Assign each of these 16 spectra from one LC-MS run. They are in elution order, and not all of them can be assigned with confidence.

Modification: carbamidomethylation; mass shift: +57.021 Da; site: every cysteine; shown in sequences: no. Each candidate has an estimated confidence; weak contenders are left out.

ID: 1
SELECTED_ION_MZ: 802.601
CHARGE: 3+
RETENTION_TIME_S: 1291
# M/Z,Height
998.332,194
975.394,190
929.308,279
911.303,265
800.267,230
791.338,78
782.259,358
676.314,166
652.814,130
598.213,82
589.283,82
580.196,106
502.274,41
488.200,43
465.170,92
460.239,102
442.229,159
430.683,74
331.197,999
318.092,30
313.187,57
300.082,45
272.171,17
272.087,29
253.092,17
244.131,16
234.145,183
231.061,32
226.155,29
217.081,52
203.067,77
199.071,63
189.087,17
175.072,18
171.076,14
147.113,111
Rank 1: ESEHDSDESSDDDS(+79.97)DSEEPSK (prob. 85%) / ESEHDSDESS(+79.97)DDDSDSEEPSK (prob. 5%)
Fragment annotation, assuming the first:
147.11 y1
175.07 int SS
189.09 a2
199.07 b2-H2O
203.07 int DS
217.08 b2
231.06 int DD
234.15 y2
253.09 int HD
300.08 int DSD-H2O
313.19 y3-H2O
318.09 int DSD
331.20 y3
430.68 y8-H3PO4++
442.23 y4-H2O
460.24 y4
465.17 b4-H2O
488.20 y9-H3PO4++
580.20 b5-H2O
589.28 y5
598.21 b5
676.31 y6
782.26 b7-H2O
791.34 y7
800.27 b7
911.30 b8-H2O
929.31 b8
975.39 y9-H3PO4
998.33 b9-H2O

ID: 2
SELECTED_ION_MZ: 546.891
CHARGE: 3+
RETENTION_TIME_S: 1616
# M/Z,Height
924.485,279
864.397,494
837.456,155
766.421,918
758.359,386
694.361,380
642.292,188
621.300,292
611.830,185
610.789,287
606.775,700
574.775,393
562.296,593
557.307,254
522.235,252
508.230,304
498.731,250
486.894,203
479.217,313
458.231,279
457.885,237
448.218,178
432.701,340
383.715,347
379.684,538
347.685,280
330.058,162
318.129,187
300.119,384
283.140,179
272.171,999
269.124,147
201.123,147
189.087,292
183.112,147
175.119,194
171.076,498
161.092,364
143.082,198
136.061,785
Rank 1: S(+79.97)TSATDTHHVEM(+15.99)AR (prob. 45%) / STS(+79.97)ATDTHHVEM(+15.99)AR (prob. 45%) / ST(+79.97)SATDTHHVEM(+15.99)AR (prob. 10%)
Fragment annotation, assuming the first:
171.08 b2-H3PO4
175.12 y1
300.12 int TDT-H2O
318.13 int TDT
347.69 y6-CH4SO++
379.68 y6++
522.24 y4
557.31 y5-CH4SO
574.78 y10-CH4SO++
606.78 y10++
621.30 y5
642.29 y11++
694.36 y6-CH4SO
758.36 y6

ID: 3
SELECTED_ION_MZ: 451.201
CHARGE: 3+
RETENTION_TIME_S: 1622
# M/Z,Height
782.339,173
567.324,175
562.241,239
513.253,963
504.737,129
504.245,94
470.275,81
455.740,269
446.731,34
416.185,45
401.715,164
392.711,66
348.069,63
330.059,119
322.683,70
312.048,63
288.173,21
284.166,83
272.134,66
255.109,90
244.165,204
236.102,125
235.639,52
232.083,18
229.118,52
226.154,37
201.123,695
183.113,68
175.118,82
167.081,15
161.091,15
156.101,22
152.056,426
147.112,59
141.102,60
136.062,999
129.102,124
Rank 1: DLDRPESQS(+79.97)PK (prob. 75%) / DLDRPES(+79.97)QSPK (prob. 15%)
Fragment annotation, assuming the first:
129.10 y1-H2O
147.11 y1
201.12 a2
226.15 y2-H2O
229.12 b2
244.17 y2
272.13 int DR
455.74 y8-H3PO4++
513.25 y9-H3PO4++
562.24 y9++

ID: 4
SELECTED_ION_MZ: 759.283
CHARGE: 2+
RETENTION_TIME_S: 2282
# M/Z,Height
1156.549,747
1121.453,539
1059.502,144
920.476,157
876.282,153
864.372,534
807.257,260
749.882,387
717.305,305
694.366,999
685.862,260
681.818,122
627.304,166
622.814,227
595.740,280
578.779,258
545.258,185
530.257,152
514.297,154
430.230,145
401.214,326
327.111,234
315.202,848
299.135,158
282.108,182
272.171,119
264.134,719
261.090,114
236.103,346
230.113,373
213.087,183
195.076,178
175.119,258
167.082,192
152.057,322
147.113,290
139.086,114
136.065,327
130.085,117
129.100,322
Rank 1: TQS(+79.97)PCFGDDDPAK (prob. 99%)
Fragment annotation:
130.09 y1-NH3
147.11 y1
213.09 b2-NH3
230.11 b2
299.14 b3-H3PO4
315.20 y3
430.23 y4
545.26 y5
595.74 y11-H3PO4++
717.31 y7
864.37 y8
1121.45 y10

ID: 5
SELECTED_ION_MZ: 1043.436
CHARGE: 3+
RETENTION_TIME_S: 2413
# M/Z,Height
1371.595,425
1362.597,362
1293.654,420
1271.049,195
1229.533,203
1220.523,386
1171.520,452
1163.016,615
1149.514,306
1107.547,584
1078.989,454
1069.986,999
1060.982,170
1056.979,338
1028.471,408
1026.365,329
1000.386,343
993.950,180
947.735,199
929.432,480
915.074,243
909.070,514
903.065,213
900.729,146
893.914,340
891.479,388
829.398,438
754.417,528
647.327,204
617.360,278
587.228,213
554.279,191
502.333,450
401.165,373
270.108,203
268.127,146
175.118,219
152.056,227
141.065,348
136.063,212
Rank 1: GTEPSTDGETS(+79.97)EAESNYSVSEHHDTILR (prob. 95%)
Fragment annotation:
141.07 b2-H2O
175.12 y1
270.11 b3-H2O
401.17 int PSTD
502.33 y4
554.28 y9++
587.23 int PSTDGE
617.36 y5
647.33 y11++
754.42 y6
829.40 y14++
891.48 y7
893.91 y15++
929.43 y16++
947.74 y25+++
993.95 y17++
1028.47 y18-H3PO4++
1078.99 y19-H3PO4++
1107.55 y9
1229.53 y22-H3PO4++
1293.65 y11

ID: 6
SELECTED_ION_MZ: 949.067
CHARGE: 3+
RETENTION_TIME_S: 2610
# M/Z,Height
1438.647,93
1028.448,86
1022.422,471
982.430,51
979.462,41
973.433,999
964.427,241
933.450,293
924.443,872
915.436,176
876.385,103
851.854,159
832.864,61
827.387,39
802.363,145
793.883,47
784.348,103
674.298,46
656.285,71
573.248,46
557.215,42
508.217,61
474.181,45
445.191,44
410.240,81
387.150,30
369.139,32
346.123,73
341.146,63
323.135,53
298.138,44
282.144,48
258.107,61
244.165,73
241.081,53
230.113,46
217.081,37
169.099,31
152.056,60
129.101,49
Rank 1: VSEEQTQPPS(+79.97)PAGAGMSTAMGRSPS(+79.97)PK (prob. 45%) / VSEEQTQPPSPAGAGMSTAMGRS(+79.97)PS(+79.97)PK (prob. 20%) / VSEEQTQPPSPAGAGMS(+79.97)TAMGRSPS(+79.97)PK (prob. 10%) / VSEEQTQPPS(+79.97)PAGAGMSTAMGRS(+79.97)PSPK (prob. 5%)
Fragment annotation, assuming the first:
129.10 y1-H2O
169.10 b2-H2O
217.08 int SE
230.11 int QT
244.17 y2
258.11 int EQ
298.14 b3-H2O
346.12 int SEE
369.14 int EEQ-H2O
387.15 int EEQ
410.24 y4-H3PO4
445.19 b4
474.18 int SEEQ
508.22 y4
573.25 b5
656.29 b6-H2O
674.30 b6
784.35 b7-H2O
802.36 b7
832.86 y17-H2O++
876.39 y18-H3PO4++
973.43 y20-H3PO4++
1022.42 y20++

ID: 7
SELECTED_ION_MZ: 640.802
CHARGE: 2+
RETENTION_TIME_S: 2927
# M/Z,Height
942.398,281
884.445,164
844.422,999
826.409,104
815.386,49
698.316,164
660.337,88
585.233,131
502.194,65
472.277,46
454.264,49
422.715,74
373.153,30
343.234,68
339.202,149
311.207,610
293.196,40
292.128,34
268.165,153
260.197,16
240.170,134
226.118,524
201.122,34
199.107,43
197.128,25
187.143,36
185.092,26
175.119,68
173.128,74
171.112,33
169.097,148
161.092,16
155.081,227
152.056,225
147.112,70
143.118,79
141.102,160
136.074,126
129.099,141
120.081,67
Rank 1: APGIPSGMET(+79.97)LK (prob. 98%)
Fragment annotation:
141.10 a2
143.12 int GI-CO
147.11 y1
155.08 int PG
169.10 b2
171.11 int GI
185.09 int PS
226.12 b3
260.20 y2
268.17 int PGI
311.21 a4
339.20 b4
343.23 y3-H3PO4
373.15 int PSGM
422.72 y8-H3PO4++
472.28 y4-H3PO4
502.19 int PSGME
660.34 y6-H3PO4
844.42 y8-H3PO4
942.40 y8

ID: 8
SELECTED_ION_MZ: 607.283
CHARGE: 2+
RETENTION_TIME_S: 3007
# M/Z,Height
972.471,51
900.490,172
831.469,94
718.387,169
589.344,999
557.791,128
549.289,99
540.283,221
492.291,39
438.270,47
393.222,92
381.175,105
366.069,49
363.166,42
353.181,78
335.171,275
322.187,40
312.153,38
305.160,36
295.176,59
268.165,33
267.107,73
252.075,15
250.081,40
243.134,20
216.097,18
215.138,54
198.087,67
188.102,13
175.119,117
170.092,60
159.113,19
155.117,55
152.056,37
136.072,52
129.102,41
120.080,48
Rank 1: QSS(+79.97)LEPVAFR (prob. 95%)
Fragment annotation:
120.08 F immonium
175.12 y1
188.10 a2
198.09 b2-H2O
215.14 int LE-CO
216.10 b2
243.13 int LE
268.17 int PVA
295.18 y5++
305.16 y2-NH3
322.19 y2
366.07 b3-NH3
393.22 y3
492.29 y4
589.34 y5
718.39 y6
831.47 y7
900.49 y8-H3PO4

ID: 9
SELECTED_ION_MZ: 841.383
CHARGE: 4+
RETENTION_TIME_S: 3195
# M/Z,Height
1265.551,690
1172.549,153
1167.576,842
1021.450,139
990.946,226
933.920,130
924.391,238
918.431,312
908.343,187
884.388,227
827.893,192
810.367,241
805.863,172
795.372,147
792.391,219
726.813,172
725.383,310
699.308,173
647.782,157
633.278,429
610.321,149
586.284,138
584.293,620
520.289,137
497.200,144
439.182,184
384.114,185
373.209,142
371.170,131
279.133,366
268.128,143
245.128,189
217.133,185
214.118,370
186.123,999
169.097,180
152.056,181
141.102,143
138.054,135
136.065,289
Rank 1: NVDSLSAPHNHPPEDPFGSVPFISHSGS(+79.97)PEK (prob. 70%) / NVDSLSAPHNHPPEDPFGSVPFISHS(+79.97)GSPEK (prob. 15%)
Fragment annotation, assuming the first:
141.10 int AP-CO
169.10 int AP
186.12 a2
214.12 b2
217.13 int PF-CO
245.13 int PF
373.21 y3
439.18 int PPED
584.29 y11-H3PO4++
586.28 y6-H3PO4
633.28 y11++
805.86 b15++
810.37 y8-H3PO4
908.34 y8
990.95 b19-H2O++
1021.45 y9
1167.58 y11-H3PO4
1172.55 b11
1265.55 y11

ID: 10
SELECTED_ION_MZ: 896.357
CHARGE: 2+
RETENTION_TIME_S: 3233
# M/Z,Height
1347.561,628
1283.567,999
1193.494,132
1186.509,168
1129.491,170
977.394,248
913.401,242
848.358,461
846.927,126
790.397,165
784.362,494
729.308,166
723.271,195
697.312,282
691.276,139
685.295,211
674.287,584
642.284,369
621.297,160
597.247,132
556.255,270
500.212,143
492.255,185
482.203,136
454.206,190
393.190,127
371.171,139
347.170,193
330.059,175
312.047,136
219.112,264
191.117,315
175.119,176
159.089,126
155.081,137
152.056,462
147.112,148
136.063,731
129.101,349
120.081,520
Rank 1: FAQPGS(+79.97)FEYEYAM(+15.99)R (prob. 99%)
Fragment annotation:
120.08 F immonium
155.08 int PG
175.12 y1
191.12 a2
219.11 b2
347.17 b3
393.19 y3
492.26 y4-CH4SO
556.26 y4
597.25 y9-H3PO4++
621.30 y5-CH4SO
674.29 y11-H3PO4++
685.30 y5
691.28 y11-CH4SO++
723.27 y11++
784.36 y6-CH4SO
848.36 y6
913.40 y7-CH4SO
977.39 y7
1193.49 y9-H3PO4
1347.56 y11-H3PO4

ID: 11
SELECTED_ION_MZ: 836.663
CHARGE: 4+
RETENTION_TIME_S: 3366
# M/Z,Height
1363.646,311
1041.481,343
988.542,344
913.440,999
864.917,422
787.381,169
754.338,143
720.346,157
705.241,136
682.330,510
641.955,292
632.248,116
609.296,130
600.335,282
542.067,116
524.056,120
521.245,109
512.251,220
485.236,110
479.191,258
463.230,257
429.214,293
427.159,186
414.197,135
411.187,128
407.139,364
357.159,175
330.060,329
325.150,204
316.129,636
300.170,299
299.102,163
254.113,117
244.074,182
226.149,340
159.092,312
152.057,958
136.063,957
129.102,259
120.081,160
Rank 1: LPKPPTDPLGAVFSPPQAS(+79.97)PPQPSHGLQSCR (prob. 60%)
Fragment annotation:
120.08 F immonium
411.19 int PPTD
429.21 y7++
512.25 y9-H2O++
521.25 y9++
641.96 y17+++
682.33 y12++
720.35 y6
864.92 y16-H3PO4++
913.44 y17-H3PO4++
1041.48 y9
1363.65 y12

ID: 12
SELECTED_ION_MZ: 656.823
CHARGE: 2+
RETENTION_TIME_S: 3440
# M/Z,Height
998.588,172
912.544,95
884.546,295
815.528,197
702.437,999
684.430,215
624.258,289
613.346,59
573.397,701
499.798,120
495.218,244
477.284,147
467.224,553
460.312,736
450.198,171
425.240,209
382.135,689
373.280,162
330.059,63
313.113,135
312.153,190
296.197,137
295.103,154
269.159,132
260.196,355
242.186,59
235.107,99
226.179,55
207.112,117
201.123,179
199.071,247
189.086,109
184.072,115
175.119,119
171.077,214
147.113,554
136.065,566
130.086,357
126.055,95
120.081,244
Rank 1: ESNS(+79.97)LEISLIK (prob. 98%)
Fragment annotation:
130.09 y1-NH3
147.11 y1
189.09 a2
199.07 b2-H2O
201.12 int IS
242.19 y2-H2O
260.20 y2
313.11 b3-H2O
373.28 y3
460.31 y4
499.80 y9-H3PO4++
573.40 y5
684.43 y6-H2O
702.44 y6
815.53 y7
884.55 y8-H3PO4
998.59 y9-H3PO4

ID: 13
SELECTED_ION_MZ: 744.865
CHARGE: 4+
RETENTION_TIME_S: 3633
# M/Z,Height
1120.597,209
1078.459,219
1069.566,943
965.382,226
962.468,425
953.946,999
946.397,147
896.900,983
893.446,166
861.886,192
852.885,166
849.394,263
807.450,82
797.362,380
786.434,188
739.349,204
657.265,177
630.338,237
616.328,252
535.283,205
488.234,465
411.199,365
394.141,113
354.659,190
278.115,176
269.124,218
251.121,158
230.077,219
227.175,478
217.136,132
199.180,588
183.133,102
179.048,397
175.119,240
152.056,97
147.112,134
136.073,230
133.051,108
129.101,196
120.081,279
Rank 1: FHDTSS(+79.97)PLLISGTSAAELPWAVKPEDK (prob. 65%) / FHDTS(+79.97)SPLLISGTSAAELPWAVKPEDK (prob. 15%) / FHDT(+79.97)SSPLLISGTSAAELPWAVKPEDK (prob. 10%)
Fragment annotation, assuming the first:
120.08 F immonium
129.10 y1-H2O
147.11 y1
488.23 y4
535.28 y9++
616.33 y5
657.27 b6-H3PO4
786.43 y7
893.45 y17++
965.38 b8
1069.57 y9
1078.46 b9

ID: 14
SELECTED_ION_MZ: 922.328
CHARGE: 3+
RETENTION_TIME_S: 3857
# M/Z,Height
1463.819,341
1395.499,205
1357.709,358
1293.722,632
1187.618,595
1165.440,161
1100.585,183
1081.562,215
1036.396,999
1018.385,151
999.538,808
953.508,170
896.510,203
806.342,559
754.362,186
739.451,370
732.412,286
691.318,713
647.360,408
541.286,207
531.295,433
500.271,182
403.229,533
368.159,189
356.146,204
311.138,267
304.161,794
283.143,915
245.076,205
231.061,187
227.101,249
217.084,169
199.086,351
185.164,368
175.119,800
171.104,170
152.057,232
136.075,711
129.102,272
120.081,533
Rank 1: YFGFDDLS(+79.97)ESEDDEDDDCQVER (prob. 60%) / YFGFDDLSES(+79.97)EDDEDDDCQVER (prob. 40%)
Fragment annotation, assuming the first:
120.08 F immonium
136.08 Y immonium
175.12 y1
231.06 int DD
245.08 int ED
283.14 a2
304.16 y2
311.14 b2
368.16 b3
403.23 y3
691.32 y5
806.34 y6
1018.39 y8-H2O
1036.40 y8
1165.44 y9
1395.50 y11

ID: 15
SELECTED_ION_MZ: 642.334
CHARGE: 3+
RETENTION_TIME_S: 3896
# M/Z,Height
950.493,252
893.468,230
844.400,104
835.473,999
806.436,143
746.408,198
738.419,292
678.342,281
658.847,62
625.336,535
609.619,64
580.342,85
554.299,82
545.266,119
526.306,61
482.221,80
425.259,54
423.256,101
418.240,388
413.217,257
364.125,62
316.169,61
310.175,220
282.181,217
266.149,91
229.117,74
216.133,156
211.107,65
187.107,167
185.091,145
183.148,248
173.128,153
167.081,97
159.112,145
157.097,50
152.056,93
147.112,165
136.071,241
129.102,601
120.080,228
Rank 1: VSKPVS(+79.97)PSLDPLAMLYK (prob. 95%)
Fragment annotation:
129.10 y1-H2O
147.11 y1
157.10 int PS-CO
159.11 a2
167.08 int PS-H2O
185.09 int PS
187.11 b2
216.13 int SK
229.12 int LD
282.18 int PLA
310.18 y2
316.17 int LAM
364.13 int PVS(+79.97)
413.22 int PLAM
418.24 y7++
423.26 y3
526.31 int PLAML
554.30 y4
580.34 b6-H3PO4
625.34 y5
658.85 y12-H3PO4++
738.42 y6
835.47 y7
844.40 b8-H2O
950.49 y8

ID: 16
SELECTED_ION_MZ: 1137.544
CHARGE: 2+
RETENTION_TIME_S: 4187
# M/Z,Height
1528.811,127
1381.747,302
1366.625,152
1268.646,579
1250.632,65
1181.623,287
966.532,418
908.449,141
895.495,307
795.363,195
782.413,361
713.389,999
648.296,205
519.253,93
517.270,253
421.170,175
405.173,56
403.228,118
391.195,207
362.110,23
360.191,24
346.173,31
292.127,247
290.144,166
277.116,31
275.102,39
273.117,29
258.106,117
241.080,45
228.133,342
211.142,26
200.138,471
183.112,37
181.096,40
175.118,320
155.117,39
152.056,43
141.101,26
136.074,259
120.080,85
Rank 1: NIYQEFLSSQALS(+79.97)PVNIDR (prob. 99%)
Fragment annotation:
120.08 F immonium
136.07 Y immonium
175.12 y1
200.14 a2
228.13 b2
258.11 int QE
273.12 y2-NH3
277.12 int EF
290.14 y2
292.13 int YQ
391.20 b3
403.23 y3
405.17 int QEF
421.17 int YQE
517.27 y4
519.25 b4
648.30 b5
713.39 y6
782.41 y7-H3PO4
795.36 b6
895.50 y8-H3PO4
908.45 b7
966.53 y9-H3PO4
1181.62 y11-H3PO4
1268.65 y12-H3PO4
1366.63 y12
1381.75 y13-H3PO4
1528.81 y14-H3PO4

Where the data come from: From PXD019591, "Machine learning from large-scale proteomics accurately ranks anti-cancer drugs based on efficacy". The analysed material came from Homo sapiens. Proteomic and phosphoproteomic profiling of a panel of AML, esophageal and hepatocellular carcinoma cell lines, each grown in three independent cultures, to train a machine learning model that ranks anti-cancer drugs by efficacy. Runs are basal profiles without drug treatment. The sample: material: cancer cell line. Digestion of the proteins employed trypsin. Note that the instrument was Q Exactive Plus.